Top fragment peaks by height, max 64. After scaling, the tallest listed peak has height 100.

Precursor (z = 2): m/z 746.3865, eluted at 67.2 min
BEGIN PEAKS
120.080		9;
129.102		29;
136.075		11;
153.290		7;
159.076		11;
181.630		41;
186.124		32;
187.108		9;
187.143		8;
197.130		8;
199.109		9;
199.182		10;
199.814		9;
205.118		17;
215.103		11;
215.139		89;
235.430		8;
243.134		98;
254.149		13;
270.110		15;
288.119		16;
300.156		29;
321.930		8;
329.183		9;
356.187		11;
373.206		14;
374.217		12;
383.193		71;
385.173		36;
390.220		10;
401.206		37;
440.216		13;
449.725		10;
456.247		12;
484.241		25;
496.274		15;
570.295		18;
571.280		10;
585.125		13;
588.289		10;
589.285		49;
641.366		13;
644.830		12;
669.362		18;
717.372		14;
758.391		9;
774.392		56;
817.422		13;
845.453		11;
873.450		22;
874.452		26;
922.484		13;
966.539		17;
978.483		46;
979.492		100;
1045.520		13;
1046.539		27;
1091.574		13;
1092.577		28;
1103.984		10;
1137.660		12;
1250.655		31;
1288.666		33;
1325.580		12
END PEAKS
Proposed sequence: LEGTIGFGKPTADVS (prob. 99%)
Calculated mass: 1490.7617 Da
Precursor error: -2.2 ppm
Intensity explained: 48%
Bond coverage: 8 of 14
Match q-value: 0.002
Measured neutral mass: 1490.758 Da
Cleavage: one end was not made by the enzyme
Ions assigned:
BEGIN PEAKS
120.080		9 imm. F;
129.102		29 unassigned;
136.075		11 unassigned;
153.290		7 unassigned;
159.076		11 unassigned;
181.630		41 unassigned;
186.124		32 unassigned;
187.108		9 y2-H2O;
187.143		8 unassigned;
197.130		8 unassigned;
199.109		9 unassigned;
199.182		10 unassigned;
199.814		9 unassigned;
205.118		17 y2;
215.103		11 unassigned;
215.139		89 a2;
235.430		8 unassigned;
243.134		98 b2;
254.149		13 unassigned;
270.110		15 int. EGT-H2O;
288.119		16 int. EGT;
300.156		29 b3;
321.930		8 unassigned;
329.183		9 int. GTIG;
356.187		11 unassigned;
373.206		14 a4;
374.217		12 unassigned;
383.193		71 b4-H2O;
385.173		36 int. PTAD;
390.220		10 unassigned;
401.206		37 b4;
440.216		13 unassigned;
449.725		10 unassigned;
456.247		12 unassigned;
484.241		25 int. PTADV;
496.274		15 b5-H2O;
570.295		18 unassigned;
571.280		10 y6-H2O;
585.125		13 unassigned;
588.289		10 unassigned;
589.285		49 y6;
641.366		13 unassigned;
644.830		12 unassigned;
669.362		18 unassigned;
717.372		14 y7;
758.391		9 unassigned;
774.392		56 y8;
817.422		13 unassigned;
845.453		11 unassigned;
873.450		22 unassigned;
874.452		26 unassigned;
922.484		13 unassigned;
966.539		17 unassigned;
978.483		46 y10;
979.492		100 unassigned;
1045.520		13 unassigned;
1046.539		27 unassigned;
1091.574		13 y11;
1092.577		28 unassigned;
1103.984		10 unassigned;
1137.660		12 unassigned;
1250.655		31 unassigned;
1288.666		33 unassigned;
1325.580		12 unassigned
END PEAKS

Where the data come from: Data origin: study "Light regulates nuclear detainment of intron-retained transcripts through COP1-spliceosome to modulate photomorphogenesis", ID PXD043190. Sampled organism(s): Arabidopsis thaliana. The sample: genotype: DCS1 overexpression (YFP tag); treatment: immunoprecipitation bait DCS1 (YFP tag). Digestion enzyme: trypsin. The fragmentation method was HCD, and the measurements were made on Orbitrap Fusion.